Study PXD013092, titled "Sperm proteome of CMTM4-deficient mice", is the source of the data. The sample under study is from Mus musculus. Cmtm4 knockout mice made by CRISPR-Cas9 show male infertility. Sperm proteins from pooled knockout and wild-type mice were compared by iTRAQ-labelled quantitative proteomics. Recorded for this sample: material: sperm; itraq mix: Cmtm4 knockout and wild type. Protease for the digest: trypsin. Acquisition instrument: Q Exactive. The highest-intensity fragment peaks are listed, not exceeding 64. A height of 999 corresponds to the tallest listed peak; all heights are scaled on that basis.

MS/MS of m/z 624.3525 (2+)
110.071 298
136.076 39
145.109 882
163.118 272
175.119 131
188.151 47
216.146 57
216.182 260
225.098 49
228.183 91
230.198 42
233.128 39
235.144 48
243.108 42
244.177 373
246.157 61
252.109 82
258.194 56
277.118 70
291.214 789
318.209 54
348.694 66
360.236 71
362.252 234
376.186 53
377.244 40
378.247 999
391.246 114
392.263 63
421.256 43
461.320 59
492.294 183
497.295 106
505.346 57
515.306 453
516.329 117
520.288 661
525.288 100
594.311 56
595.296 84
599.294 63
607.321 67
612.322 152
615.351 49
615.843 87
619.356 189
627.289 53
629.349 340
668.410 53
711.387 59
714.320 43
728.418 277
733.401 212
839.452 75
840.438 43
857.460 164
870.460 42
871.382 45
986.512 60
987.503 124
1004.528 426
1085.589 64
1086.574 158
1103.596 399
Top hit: (itraq4)-VFEVNHSK(itraq4) (firm, 99%)
Formula: C51[13C]6H90N14[15N]2O15 | Precursor mass error: -0.7 ppm | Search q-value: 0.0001 | Order not fixed by the main ion series: none
Fragment assignments:
| m/z | ion |
|---|---|
| 110.071 | H immonium |
| 145.109 | cleaved tag |
| 216.182 | a1 |
| 225.098 | int. HS |
| 244.177 | b1 |
| 252.109 | int. NH |
| 277.118 | int. FE |
| 291.214 | y1 |
| 360.236 | y2-H2O |
| 376.186 | int. FEV |
| 378.247 | y2 |
| 391.246 | b2 |
| 492.294 | a3 |
| 497.295 | y3-H2O |
| 515.306 | y3 |
| 520.288 | b3 |
| 612.322 | y4-NH3 |
| 615.351 | parent-H2O++ |
| 615.843 | parent-NH3++ |
| 619.356 | b4 |
| 629.349 | y4 |
| 711.387 | y5-NH3 |
| 728.418 | y5 |
| 733.401 | b5 |
| 839.452 | y6-H2O |
| 840.438 | y6-NH3 |
| 857.460 | y6 |
| 870.460 | b6 |
| 986.512 | y7-H2O |
| 987.503 | y7-NH3 |
| 1004.528 | y7 |